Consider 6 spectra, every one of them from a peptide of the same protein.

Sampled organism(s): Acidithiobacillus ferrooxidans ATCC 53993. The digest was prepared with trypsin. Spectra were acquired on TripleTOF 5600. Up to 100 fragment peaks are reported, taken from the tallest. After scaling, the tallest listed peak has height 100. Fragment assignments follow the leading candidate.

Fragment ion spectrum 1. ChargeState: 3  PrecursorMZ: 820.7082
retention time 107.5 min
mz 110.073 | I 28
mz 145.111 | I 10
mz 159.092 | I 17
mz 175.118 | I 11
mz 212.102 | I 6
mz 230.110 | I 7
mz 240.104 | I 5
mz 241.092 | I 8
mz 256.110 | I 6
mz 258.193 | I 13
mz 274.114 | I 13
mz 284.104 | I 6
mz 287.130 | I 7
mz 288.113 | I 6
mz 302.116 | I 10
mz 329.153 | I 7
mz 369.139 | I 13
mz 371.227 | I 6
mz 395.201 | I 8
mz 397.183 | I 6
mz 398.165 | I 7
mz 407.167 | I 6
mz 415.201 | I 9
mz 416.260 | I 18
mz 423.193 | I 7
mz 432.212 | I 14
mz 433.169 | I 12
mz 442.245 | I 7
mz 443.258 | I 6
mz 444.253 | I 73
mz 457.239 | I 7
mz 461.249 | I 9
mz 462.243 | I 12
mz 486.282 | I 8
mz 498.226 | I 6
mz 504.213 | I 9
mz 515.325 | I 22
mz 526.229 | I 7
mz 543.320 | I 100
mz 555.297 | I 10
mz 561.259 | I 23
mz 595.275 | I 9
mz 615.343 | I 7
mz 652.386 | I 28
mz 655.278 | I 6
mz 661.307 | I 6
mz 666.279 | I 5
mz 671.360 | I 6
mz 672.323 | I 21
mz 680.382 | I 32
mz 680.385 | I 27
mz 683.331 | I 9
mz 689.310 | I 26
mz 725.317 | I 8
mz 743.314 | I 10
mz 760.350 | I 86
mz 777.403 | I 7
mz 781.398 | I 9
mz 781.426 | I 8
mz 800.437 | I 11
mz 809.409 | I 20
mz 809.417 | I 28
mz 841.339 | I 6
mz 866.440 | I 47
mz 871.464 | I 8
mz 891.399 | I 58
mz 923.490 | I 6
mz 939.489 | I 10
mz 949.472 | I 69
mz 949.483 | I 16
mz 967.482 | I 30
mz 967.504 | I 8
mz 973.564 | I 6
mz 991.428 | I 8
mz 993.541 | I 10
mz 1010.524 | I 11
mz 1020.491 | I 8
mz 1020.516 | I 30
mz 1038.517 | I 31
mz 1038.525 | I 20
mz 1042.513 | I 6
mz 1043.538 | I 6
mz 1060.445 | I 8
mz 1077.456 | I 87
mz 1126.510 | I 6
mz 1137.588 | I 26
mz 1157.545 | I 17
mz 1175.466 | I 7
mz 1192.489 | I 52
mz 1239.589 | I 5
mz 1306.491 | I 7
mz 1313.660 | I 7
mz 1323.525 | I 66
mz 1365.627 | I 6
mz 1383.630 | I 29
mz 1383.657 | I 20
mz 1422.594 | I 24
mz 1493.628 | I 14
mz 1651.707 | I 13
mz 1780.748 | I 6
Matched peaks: 175.118 = y1 +R, 432.212 = y3 +QE, 561.259 = y4 +E, 689.310 = y5 +Q, 760.350 = y6 +A, 891.399 = y7 +M, 1077.456 = y8 +W, 1192.489 = y9 +D, 1323.525 = y10 +M, 1422.594 = y11 +V, 1493.628 = y12 +A, 1651.707 = y14 +GT, 1780.748 = y15 +E, 258.193 = b1 +[iTRAQ4plex]-I, 444.253 = b3 +GE, 543.320 = b4 +V, 680.385 = b5 +H, 809.417 = b6 +E, 866.440 = b7 +G, 967.504 = b8 +T, 1038.525 = b9 +A, 1137.588 = b10 +V, 1383.657 = b12 +MD, 287.130 = y2-NH3, 743.314 = y6-NH3, 1060.445 = y8-NH3, 1175.466 = y9-NH3, 1306.491 = y10-NH3, 949.483 = b8-H2O, 1020.516 = b9-H2O, 1365.627 = b12-H2O, 683.331 = b12-H2O^2, 416.260 = a3, 515.325 = a4, 652.386 = a5, 781.426 = a6, 939.489 = a8, 1010.524 = a9, 212.102 = int. GTA-H2O, 230.110 = int. GTA, 423.193 = int. GEVH, 110.073 = immonium H, 159.092 = immonium W
Top hit: [iTRAQ4plex]-IGEVHEGTAVMDWMAQEQER
P(correct): 0.99
Alternative assignments: -

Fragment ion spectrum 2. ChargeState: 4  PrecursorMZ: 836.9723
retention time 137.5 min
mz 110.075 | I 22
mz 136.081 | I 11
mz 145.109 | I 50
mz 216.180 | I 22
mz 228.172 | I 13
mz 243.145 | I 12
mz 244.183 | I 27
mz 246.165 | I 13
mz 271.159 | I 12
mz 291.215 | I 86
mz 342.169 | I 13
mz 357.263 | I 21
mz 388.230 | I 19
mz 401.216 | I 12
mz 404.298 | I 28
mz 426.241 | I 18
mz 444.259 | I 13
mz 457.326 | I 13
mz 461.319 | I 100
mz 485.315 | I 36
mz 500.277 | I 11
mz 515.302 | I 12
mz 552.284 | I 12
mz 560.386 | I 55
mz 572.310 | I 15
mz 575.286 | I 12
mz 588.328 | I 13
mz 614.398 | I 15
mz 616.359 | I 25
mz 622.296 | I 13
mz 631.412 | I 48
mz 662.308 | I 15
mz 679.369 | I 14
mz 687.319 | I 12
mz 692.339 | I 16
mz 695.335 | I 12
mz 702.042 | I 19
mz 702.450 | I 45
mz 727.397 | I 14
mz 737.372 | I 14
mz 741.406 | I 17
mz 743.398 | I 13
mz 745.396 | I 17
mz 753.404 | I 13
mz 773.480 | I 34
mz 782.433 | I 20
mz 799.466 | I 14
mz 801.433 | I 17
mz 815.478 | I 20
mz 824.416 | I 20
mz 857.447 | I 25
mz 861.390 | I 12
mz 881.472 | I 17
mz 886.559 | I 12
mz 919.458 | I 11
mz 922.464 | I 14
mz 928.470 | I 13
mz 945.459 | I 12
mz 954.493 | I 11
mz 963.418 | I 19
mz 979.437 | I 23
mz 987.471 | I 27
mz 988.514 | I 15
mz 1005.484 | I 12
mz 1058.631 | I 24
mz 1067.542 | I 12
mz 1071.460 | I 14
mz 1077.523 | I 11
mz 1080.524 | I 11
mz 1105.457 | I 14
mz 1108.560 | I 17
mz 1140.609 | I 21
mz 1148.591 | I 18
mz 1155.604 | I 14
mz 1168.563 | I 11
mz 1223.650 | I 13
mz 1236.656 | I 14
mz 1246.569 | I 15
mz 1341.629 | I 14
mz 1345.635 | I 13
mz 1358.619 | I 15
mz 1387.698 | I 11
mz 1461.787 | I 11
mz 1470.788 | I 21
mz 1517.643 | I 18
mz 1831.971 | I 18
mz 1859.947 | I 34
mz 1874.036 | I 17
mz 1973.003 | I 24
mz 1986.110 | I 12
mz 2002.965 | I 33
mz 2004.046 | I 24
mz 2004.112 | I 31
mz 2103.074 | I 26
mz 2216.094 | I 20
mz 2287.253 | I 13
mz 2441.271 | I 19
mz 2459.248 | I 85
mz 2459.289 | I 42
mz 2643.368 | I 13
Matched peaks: 291.215 = y1 +K[iTRAQ4plex], 404.298 = y2 +L, 461.319 = y3 +G, 560.386 = y4 +V, 702.450 = y6 +AA, 1058.631 = y10, 357.263 = b2 +[iTRAQ4plex]-VL, 485.315 = b3 +Q, 616.359 = b4 +M, 1067.542 = b8, 1223.650 = b9 +R, 2004.046 = b14, 2287.253 = b17 +VLA, 2459.289 = b19 +GD, 614.398 = y5-NH3, 2441.271 = b19-H2O, 216.180 = a1, 457.326 = a3, 145.109 = intact tag
Top hit: [iTRAQ4plex]-VLQMHANERHEIK[iTRAQ4plex]EVLAGDIAAAVGLK[iTRAQ4plex]
P(correct): 0.98
Alternative assignments: -

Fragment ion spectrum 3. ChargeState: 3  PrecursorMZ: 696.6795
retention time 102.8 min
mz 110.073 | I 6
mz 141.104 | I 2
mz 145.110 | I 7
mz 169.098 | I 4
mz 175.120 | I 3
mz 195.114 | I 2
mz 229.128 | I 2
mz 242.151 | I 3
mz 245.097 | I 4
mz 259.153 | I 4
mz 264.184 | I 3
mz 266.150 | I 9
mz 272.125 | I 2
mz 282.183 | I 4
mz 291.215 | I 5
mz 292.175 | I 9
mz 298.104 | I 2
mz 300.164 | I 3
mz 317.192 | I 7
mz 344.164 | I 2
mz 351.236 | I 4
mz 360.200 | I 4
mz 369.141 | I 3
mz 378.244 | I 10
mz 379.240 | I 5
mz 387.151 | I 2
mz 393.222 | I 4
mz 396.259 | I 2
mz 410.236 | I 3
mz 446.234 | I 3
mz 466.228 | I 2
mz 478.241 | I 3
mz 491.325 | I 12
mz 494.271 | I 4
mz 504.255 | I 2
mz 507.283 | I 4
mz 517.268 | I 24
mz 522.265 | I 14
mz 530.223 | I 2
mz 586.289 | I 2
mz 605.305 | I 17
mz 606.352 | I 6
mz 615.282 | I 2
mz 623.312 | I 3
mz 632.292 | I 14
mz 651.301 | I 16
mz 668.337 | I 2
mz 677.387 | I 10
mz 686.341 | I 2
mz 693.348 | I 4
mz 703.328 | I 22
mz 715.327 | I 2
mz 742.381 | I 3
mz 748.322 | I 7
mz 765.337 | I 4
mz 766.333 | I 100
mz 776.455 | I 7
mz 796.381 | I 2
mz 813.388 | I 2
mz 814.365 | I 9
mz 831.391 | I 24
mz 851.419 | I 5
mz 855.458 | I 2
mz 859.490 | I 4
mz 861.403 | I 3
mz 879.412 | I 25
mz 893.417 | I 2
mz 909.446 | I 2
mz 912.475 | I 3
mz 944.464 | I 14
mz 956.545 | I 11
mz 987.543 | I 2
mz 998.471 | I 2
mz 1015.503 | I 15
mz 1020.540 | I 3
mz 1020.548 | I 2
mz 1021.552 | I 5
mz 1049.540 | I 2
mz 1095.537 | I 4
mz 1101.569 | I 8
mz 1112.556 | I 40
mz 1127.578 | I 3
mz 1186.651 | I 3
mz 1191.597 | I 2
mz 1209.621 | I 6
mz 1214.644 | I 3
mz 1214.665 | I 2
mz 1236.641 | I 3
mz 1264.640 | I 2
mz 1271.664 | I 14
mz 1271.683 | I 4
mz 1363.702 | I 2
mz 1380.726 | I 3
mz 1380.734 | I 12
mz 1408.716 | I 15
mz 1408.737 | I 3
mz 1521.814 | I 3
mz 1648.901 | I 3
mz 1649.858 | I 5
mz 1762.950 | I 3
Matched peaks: 175.120 = y1 +R, 317.192 = y3 +AA, 446.234 = y4 +E, 517.268 = y5 +A, 632.292 = y6 +D, 703.328 = y7 +A, 831.391 = y8 +Q, 944.464 = y9 +L, 1015.503 = y10 +A, 1112.556 = y11 +P, 1209.621 = y12 +P, 605.305 = y12^2, 292.175 = b1 +[iTRAQ4plex]-F, 393.222 = b2 +T, 522.265 = b3 +E, 651.301 = b4 +E, 766.333 = b5 +D, 879.412 = b6 +I, 229.128 = y2-NH3, 300.164 = y3-NH3, 615.282 = y6-NH3, 813.388 = y8-H2O, 814.365 = y8-NH3, 998.471 = y10-NH3, 1095.537 = y11-NH3, 1191.597 = y12-H2O, 504.255 = b3-H2O, 748.322 = b5-H2O, 861.403 = b6-H2O, 264.184 = a1, 494.271 = a3, 623.312 = a4, 851.419 = a6, 266.150 = int. PPA, 387.151 = int. ADAE, 410.236 = int. PALQ
Top hit: [iTRAQ4plex]-FTEEDIPPALQADAEAAR
P(correct): 0.99
Alternative assignments: -

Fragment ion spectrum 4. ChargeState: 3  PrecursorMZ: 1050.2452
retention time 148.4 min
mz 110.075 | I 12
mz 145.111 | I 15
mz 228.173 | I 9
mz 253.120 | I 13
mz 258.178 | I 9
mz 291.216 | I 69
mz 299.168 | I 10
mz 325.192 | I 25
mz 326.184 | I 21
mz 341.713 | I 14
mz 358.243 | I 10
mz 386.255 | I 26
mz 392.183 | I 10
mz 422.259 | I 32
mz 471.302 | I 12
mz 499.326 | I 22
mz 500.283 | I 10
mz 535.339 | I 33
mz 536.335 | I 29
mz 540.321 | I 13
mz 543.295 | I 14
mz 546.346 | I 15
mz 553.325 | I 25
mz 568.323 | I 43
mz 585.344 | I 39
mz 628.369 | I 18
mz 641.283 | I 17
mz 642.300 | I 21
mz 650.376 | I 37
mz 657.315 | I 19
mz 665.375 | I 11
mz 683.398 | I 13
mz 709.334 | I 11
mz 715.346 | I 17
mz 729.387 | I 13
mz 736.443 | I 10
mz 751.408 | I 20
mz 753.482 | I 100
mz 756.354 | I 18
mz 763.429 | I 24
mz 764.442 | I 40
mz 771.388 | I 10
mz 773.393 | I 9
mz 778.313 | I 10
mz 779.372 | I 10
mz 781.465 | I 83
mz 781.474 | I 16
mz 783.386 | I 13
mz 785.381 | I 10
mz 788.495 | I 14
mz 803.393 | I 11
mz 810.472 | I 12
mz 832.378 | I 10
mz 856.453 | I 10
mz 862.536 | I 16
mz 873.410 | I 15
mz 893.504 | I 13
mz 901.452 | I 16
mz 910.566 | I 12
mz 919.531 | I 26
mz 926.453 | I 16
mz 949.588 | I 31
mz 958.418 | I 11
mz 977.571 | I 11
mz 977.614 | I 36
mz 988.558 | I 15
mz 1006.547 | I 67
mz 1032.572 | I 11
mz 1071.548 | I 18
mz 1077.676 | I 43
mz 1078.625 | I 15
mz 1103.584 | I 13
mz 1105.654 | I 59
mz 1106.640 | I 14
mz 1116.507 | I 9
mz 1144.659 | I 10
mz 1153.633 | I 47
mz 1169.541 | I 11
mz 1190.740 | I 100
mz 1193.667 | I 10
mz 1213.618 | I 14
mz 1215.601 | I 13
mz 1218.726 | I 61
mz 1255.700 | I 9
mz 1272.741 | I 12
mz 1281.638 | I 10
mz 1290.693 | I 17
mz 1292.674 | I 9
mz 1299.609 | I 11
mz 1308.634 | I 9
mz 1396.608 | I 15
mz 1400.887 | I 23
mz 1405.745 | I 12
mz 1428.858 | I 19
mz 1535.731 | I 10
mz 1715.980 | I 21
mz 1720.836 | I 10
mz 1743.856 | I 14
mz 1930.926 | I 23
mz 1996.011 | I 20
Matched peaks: 291.216 = y1 +K[iTRAQ4plex], 422.259 = y2 +M, 535.339 = y3 +L, 650.376 = y4 +D, 862.536 = y6 +VI, 919.531 = y7 +G, 1153.633 = y9 +FS, 1290.693 = y10 +H, 1405.745 = y11 +D, 1720.836 = y14 +GEE, 341.713 = b5^2, 781.474 = b6 +V, 977.614 = b8 +PV, 1105.654 = b9 +Q, 553.325 = b9^2, 1218.726 = b10 +L, 1428.858 = b12 +PI, 988.558 = y8-H2O, 568.323 = b4-NH3, 665.375 = b5-NH3, 764.442 = b6-NH3, 753.482 = a6, 1400.887 = a12
Top hit: [iTRAQ4plex]-LRGNPVPVQLPIGEEDHFSGVIDLMK[iTRAQ4plex]
P(correct): 0.99
Alternative assignments: -

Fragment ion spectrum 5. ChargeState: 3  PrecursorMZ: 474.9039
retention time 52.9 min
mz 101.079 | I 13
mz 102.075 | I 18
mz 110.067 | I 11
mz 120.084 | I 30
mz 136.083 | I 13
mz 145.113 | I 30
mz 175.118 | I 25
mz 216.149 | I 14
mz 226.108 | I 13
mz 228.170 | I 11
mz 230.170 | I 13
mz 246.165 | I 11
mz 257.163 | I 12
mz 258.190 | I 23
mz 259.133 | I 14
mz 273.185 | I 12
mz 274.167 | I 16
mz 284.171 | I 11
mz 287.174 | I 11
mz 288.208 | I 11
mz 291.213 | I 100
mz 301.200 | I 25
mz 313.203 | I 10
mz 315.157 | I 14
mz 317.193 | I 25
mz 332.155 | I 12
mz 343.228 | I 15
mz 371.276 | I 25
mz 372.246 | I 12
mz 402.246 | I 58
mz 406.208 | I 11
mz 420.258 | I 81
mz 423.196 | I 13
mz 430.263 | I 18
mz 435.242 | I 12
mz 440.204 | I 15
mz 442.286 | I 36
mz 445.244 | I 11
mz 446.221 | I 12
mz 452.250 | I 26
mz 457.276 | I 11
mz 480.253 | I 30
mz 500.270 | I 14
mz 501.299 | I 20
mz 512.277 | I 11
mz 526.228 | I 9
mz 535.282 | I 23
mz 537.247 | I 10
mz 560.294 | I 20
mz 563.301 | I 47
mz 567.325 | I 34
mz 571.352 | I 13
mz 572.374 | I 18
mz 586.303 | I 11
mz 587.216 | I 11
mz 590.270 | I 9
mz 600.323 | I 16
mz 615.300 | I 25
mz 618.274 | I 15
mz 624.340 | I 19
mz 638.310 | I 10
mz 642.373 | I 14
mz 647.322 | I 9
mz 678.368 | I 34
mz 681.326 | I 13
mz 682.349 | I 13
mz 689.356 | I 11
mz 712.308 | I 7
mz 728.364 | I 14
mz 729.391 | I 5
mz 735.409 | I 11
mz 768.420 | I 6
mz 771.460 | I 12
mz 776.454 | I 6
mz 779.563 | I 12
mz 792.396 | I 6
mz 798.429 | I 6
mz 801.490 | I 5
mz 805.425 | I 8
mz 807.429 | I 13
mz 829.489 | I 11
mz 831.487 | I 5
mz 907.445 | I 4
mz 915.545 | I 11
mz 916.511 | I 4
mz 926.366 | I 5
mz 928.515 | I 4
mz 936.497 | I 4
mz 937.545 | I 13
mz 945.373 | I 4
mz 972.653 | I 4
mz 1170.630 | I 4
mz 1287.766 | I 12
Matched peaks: 291.213 = y1 +K[iTRAQ4plex], 420.258 = y2 +E, 567.325 = y3 +F, 284.171 = y3^2, 315.157 = y6^3 +TM[Oxidation]Q, 216.149 = b1 +[iTRAQ4plex]-A, 317.193 = b2 +T, 480.253 = b3 +Y, 402.246 = y2-H2O, 678.368 = y4-NH3, 563.301 = b4-H2O, 792.396 = b6-CH4SO
Top hit: [iTRAQ4plex]-ATYTM[Oxidation]QFEK[iTRAQ4plex]
P(correct): 0.99
Alternative assignments: -

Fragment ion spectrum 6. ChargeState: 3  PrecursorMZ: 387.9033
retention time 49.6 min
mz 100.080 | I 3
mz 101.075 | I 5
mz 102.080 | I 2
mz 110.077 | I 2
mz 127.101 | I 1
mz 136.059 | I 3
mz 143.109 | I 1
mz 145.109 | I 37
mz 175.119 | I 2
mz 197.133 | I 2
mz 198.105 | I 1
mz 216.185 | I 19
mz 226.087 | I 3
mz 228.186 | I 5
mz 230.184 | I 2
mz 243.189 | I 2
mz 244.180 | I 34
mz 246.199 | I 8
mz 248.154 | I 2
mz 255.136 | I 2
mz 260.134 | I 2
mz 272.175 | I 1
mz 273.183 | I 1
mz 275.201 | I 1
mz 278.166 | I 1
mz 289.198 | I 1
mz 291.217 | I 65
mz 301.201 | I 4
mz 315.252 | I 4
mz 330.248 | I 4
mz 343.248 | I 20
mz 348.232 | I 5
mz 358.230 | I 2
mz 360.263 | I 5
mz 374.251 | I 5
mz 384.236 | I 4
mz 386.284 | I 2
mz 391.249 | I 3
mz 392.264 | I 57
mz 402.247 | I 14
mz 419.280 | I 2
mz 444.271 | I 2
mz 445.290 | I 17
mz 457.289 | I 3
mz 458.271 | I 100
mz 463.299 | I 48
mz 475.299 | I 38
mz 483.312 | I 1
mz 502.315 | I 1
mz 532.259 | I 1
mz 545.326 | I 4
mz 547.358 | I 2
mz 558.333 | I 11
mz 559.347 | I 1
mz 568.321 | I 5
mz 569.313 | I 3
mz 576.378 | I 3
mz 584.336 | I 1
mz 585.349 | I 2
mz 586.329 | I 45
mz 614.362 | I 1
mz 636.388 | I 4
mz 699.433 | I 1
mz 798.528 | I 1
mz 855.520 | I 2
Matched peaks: 291.217 = y1 +K[iTRAQ4plex], 392.264 = y2 +T, 463.299 = y3 +A, 576.378 = y4 +I, 244.180 = b1 +[iTRAQ4plex]-V, 343.248 = b2 +V, 458.271 = b3 +D, 586.329 = b4 +Q, 374.251 = y2-H2O, 445.290 = y3-H2O, 559.347 = y4-NH3, 568.321 = b4-H2O, 569.313 = b4-NH3, 216.185 = a1, 315.252 = a2, 145.109 = intact tag
Top hit: [iTRAQ4plex]-VVDQIATK[iTRAQ4plex]
P(correct): 0.99
Alternative assignments: -

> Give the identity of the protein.
Elongation factor G (fusA, B5ELX6).

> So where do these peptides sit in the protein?
IGEVHEGTAVMDWMAQEQER (40-59), VVDQIATK (154-161), LRGNPVPVQLPIGEEDHFSGVIDLMK (162-187), FTEEDIPPALQADAEAAR (202-219), VLQMHANERHEIKEVLAGDIAAAVGLK (362-388), ATYTMQFEK (673-681).

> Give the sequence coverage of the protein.
The peptides cover 108 of the 699 residues, i.e. 15%.